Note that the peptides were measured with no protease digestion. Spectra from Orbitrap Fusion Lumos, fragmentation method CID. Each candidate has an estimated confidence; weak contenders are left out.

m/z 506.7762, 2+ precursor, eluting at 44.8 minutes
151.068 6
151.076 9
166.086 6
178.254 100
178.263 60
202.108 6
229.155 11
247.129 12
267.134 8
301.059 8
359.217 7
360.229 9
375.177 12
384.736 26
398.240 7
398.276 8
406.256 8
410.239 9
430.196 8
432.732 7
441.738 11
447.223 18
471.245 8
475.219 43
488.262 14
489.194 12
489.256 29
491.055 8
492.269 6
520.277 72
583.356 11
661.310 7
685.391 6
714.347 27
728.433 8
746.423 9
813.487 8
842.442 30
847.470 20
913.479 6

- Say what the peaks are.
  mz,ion
166.086,y1
267.134,y2
430.196,y3
714.347,y6
842.442,y7
913.479,y8
398.276,b4
583.356,b6
746.423,b7
847.470,b8

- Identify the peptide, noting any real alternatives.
  VAKVGQYTF [very strong]